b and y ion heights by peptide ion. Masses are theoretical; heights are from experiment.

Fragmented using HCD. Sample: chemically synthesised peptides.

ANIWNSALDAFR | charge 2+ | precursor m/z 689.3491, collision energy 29
175.119	7	y1
186.087	100	b2
299.171	39	b3
322.187	6	y2
393.224	18	y3
485.251	12	b4
508.251	16	y4
540.267	3	y9(2+)
596.809	2	y10(2+)
599.294	5	b5
621.336	21	y5
686.326	2	b6
692.373	27	y6
757.363	1	b7
779.405	48	y7
870.447	1	b8
893.448	97	y8
985.474	1	b9
1079.527	93	y9
1192.611	10	y10
1203.579	1	b11

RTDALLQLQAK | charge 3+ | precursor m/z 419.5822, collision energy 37
147.113	13	y1
218.150	22	y2
346.208	14	y3
373.183	100	b3
444.220	95	b4
459.293	18	y4
557.304	80	b5
587.351	14	y5
670.388	9	b6
700.435	9	y6
798.447	3	b7

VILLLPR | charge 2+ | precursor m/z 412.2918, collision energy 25
175.119	1	y1
213.160	30	b2
272.172	4	y2
306.216	4	y5(2+)
326.244	7	b3
362.758	2	y6(2+)
385.256	15	y3
439.328	1	b4
498.340	28	y4
552.412	1	b5
611.424	100	y5
724.508	5	y6

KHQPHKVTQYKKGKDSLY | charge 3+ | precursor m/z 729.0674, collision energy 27
182.081	11	y1
266.161	26	b2
394.220	27	b3
428.251	10	b7(2+)
542.804	8	b9(2+)
624.336	8	b10(2+)
688.383	12	b11(2+)
810.436	11	y7
847.965	11	y14(2+)
896.491	100	y15(2+)
938.531	13	y8
960.521	41	y16(2+)
1029.050	32	y17(2+)

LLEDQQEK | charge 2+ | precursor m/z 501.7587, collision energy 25
147.113	2	y1
227.175	40	b2
266.640	1	y4(2+)
276.155	2	y2
324.153	1	y5(2+)
356.218	3	b3
388.675	1	y6(2+)
404.214	2	y3
445.217	9	y7(2+)
471.245	1	b4
532.273	4	y4
599.304	1	b5
647.299	17	y5
727.362	1	b6
776.342	100	y6
856.405	1	b7
889.426	18	y7

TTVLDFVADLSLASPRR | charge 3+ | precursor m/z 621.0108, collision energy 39
175.119	48	y1
203.103	36	b2
350.217	10	y6(2+)
450.275	76	y8(2+)
543.307	36	y10(2+)
586.342	12	y5
592.841	32	y11(2+)
666.375	100	y12(2+)
723.889	64	y13(2+)
780.431	75	y14(2+)
786.458	15	y7
829.965	52	y15(2+)
899.542	25	y8
1085.606	13	y10

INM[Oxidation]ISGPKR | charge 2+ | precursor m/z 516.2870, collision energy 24
175.119	19	y1
228.134	26	b2
375.170	45	b3
402.723	51	y7(2+)
457.288	23	y4
459.745	100	y8(2+)
488.254	16	b4
544.320	93	y5
575.286	4	b5
657.404	38	y6
804.440	39	y7
857.455	4	b8
918.483	5	y8

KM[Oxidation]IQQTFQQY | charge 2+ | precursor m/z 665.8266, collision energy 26
182.081	32	y1
276.138	34	b2
310.140	65	y2
323.173	4	b5(2+)
373.697	14	b6(2+)
389.222	33	b3
447.231	11	b7(2+)
511.260	32	b8(2+)
517.280	30	b4
575.290	46	b9(2+)
585.267	7	y4
645.339	40	b5
686.314	7	y5
746.387	66	b6
814.373	8	y6
893.455	100	b7
942.432	5	y7
1021.514	96	b8
1055.516	1	y8
1149.572	12	b9

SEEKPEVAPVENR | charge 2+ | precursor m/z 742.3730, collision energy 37
175.119	5	y1
217.082	23	b2
289.162	12	y2
346.124	4	b3
418.204	1	y3
474.219	1	b4
505.767	2	y9(2+)
517.273	1	y4
569.814	2	y10(2+)
571.272	1	b5
598.296	1	b11(2+)
614.326	16	y5
685.363	14	y6
784.431	15	y7
799.383	1	b7
870.420	1	b8
913.474	7	y8
1010.527	100	y9
1138.621	2	y10
1267.664	1	y11

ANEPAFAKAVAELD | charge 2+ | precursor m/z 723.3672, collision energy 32
134.045	25	y1
186.087	100	b2
247.129	78	y2
315.130	56	b3
483.220	8	b5
566.306	11	y11(2+)
630.288	10	b6
701.325	16	b7
745.409	14	y7
816.446	17	y8
900.457	16	b9
963.515	18	y9
999.526	25	b10
1034.552	10	y10
1070.563	14	b11
1131.604	49	y11
1199.605	28	b12

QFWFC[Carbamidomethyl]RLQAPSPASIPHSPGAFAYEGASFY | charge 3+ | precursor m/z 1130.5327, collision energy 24
182.081	18	y1
276.134	27	b2
329.150	100	y2
416.182	27	y3
462.214	13	b3
544.240	16	y5
583.782	8	b8(2+)
619.300	11	b9(2+)
673.283	28	y6
795.388	7	b13(2+)
836.346	14	y7
838.904	7	b14(2+)
925.414	7	b6
984.960	10	y19(2+)
1012.502	10	b17(2+)
1038.498	8	b7
1054.452	7	y9
1077.002	25	y21(2+)
1112.521	12	y22(2+)
1166.556	27	b8
1168.573	16	b21(2+)
1237.594	51	b9
1242.108	16	b22(2+)
1277.626	36	b23(2+)
1279.563	7	y12
1359.158	25	b24(2+)
1421.678	9	b11
1423.679	29	b25(2+)
1487.708	16	b27(2+)
1531.224	9	b28(2+)
1600.707	25	y15
1789.884	19	b15

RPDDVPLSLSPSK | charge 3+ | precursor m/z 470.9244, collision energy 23
147.113	1	y1
234.145	1	y2
242.611	1	b4(2+)
254.161	1	b2
266.160	1	y5(2+)
292.145	4	b5(2+)
309.676	3	y6(2+)
331.198	9	y3
340.672	34	b6(2+)
369.188	1	b3
397.214	2	b7(2+)
414.745	61	y8(2+)
418.230	17	y4
440.730	5	b8(2+)
464.279	1	y9(2+)
484.215	36	b4
497.272	1	b9(2+)
531.314	11	y5
540.788	1	b10(2+)
583.283	100	b5
618.346	60	y6
680.336	1	b6
731.430	17	y7
793.420	8	b7
828.483	14	y8
880.452	3	b8